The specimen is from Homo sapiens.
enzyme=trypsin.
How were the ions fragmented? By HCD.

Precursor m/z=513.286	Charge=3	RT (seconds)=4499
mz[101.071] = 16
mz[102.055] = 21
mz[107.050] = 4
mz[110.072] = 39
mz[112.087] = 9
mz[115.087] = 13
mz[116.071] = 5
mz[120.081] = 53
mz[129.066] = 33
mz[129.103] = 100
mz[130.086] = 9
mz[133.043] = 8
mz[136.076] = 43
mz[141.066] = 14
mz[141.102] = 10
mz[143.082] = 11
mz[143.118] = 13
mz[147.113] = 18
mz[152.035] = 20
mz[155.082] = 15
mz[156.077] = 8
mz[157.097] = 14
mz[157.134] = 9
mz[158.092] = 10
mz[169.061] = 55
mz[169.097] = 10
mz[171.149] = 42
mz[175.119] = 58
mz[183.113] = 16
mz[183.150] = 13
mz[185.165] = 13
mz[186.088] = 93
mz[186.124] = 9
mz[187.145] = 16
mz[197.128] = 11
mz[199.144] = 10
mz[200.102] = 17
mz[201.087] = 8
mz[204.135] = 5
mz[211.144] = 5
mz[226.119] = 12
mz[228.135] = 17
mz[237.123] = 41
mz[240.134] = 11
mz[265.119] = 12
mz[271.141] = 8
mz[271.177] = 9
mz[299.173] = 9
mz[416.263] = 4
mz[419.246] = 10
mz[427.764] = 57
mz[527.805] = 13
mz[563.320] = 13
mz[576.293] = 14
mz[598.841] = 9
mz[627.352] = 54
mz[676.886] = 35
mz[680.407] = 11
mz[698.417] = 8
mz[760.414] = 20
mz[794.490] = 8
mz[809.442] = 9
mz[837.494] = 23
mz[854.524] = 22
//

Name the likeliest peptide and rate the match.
{"GQVGAAAEPAELIRR": "99%"}

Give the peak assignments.
b2 (186.088) | y1 (175.119) | y7++ (427.764) | b2-NH3 (169.061) | y12++ (627.352) | y13++ (676.886) | y7-NH3 (837.494) | y7 (854.524) | E immonium (102.055) | internal-VGA (228.135) | internal-GAA (200.102) | Q immonium (101.071) | y9++ (527.805) | y10++ (563.320) | internal-PAELIR (680.407) | a2 (158.092) | internal-VGAA (299.173) | R-NH3 immonium (112.087) | y11++ (598.841) | internal-GAAA (271.141)

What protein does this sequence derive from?
Tetratricopeptide repeat protein 9A (TTC9, Q92623), residues 42 to 56.

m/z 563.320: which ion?
m/z 563.320 is assigned as y10++, that is, the last 10 residues (AAEPAELIRR), charge 2+.